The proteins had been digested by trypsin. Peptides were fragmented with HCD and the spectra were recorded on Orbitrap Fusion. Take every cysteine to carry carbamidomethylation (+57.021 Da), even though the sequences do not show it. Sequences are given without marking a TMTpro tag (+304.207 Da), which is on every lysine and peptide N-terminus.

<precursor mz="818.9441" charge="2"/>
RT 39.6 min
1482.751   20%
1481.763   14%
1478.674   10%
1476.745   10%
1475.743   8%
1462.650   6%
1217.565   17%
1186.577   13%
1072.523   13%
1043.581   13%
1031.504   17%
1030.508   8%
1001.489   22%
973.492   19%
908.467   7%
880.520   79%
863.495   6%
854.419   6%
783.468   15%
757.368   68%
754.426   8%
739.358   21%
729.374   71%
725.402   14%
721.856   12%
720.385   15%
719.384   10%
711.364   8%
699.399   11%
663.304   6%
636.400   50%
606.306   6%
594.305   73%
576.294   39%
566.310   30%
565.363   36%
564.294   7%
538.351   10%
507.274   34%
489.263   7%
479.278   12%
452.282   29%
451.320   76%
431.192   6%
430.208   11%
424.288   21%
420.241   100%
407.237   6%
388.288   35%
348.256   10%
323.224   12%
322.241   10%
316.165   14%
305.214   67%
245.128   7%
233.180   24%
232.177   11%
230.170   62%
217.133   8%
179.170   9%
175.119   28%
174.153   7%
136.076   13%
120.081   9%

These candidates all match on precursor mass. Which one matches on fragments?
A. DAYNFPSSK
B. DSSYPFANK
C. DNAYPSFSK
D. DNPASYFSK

Answer: B

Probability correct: 99%
Annotation:
  451.320 y1
  565.363 y2
  636.400 y3
  783.468 y4
  880.520 y5
  1043.581 y6
  420.241 b1
  507.274 b2
  594.305 b3
  757.368 b4
  854.419 b5
  1001.489 b6
  1072.523 b7
  1186.577 b8
  863.495 y5-NH3
  489.263 b2-H2O
  576.294 b3-H2O
  739.358 b4-H2O
  479.278 a2
  566.310 a3
  729.374 a4
  973.492 a6
  217.133 int PF-CO
  245.128 int PF
  316.165 int PFA
  430.208 int PFAN
  120.081 immonium F
  136.076 immonium Y
  305.214 intact tag